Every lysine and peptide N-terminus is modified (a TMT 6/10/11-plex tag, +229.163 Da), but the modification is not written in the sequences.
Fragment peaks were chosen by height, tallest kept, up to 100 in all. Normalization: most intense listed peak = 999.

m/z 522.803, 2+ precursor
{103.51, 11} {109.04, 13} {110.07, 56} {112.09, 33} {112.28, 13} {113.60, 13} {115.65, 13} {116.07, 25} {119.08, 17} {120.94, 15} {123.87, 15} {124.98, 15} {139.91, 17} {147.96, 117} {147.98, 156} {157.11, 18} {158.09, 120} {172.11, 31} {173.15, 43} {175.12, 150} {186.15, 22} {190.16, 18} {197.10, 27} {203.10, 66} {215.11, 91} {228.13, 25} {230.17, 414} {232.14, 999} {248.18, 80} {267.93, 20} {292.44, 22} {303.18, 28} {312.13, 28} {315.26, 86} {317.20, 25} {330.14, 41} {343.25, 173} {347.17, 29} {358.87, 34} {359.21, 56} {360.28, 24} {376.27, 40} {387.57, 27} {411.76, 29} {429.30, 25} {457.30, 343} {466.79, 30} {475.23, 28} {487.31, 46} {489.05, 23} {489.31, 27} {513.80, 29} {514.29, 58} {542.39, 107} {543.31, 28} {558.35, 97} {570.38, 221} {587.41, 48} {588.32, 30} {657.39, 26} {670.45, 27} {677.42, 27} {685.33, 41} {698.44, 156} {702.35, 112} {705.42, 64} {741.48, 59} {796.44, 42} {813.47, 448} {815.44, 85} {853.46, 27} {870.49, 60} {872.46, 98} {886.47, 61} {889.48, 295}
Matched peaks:
  175.12 y1 +R
  232.14 y2 +G
  347.17 y3 +D
  475.23 y4 +Q
  588.32 y5 +L
  702.35 y6 +N
  343.25 b1 +L
  457.30 b2 +N
  570.38 b3 +L
  698.44 b4 +Q
  813.47 b5 +D
  870.49 b6 +G
  157.11 y1-18
  158.09 y1-17
  215.11 y2-17
  330.14 y3-17
  685.33 y6-17
  796.44 b5-17
  853.46 b6-17
  315.26 a1
  429.30 a2
  542.39 a3
  670.45 a4
  513.80 prec-18(2+)
  514.29 prec-17(2+)
  228.13 int NL
  112.09 imm R-17
  230.17 whole tag
Interpretation: LNLQDGR - 99%
PTMs: only the fixed ones
Formula: C41[13C]4H78N13[15N]O14
Calculated monoisotopic mass: 1043.5926 Da
Cleavages seen: 6 of 6
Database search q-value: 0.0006
Protein match: TBC1 domain family member 4 (TBC1D4, A0A8C0MST8)
Location: 661-667
Taxon: Canis lupus
Order not fixed by the main ion series: none

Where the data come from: Source species: Canis lupus familiaris. The sample: strain: MDCK-II. Protease for the digest: trypsin. Instrument used: Orbitrap Fusion Lumos.